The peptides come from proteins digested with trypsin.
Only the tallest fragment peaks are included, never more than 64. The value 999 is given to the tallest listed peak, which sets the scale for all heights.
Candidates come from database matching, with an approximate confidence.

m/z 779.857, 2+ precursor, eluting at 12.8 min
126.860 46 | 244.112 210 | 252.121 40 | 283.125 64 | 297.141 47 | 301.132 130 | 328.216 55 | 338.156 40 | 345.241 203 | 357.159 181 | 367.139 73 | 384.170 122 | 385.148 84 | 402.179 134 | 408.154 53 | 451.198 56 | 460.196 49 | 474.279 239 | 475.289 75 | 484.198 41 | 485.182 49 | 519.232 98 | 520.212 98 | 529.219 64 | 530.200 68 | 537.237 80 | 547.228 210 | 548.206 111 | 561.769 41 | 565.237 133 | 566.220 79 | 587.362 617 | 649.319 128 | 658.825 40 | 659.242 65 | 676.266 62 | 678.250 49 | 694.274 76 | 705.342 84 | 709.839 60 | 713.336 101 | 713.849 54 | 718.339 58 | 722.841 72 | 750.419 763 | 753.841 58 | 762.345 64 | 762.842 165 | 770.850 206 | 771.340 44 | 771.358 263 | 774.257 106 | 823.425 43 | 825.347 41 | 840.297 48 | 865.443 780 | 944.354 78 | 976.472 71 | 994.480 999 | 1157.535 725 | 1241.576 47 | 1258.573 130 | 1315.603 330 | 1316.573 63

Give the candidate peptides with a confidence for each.
DQGTYEDYLEGLR
Estimated probability: 99%

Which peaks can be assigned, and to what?
994.480 → y8
865.443 → y7
750.419 → y6
1157.535 → y9
587.362 → y5
1315.603 → y11
771.358 → p-H2O 2+ isotope
770.850 → p-H2O 2+
1258.573 → y10
649.319 → y11-H2O 2+
548.206 → b5-NH3
713.336 → y12-H2O 2+
694.274 → b6
976.472 → y8-H2O
676.266 → b6-H2O
1241.576 → y10-NH3
771.340 → p-NH3 2+

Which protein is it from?
Myosin light chain 6B (Myl6b, Q8CI43), residues 138 to 150.

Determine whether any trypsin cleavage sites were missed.
Zero.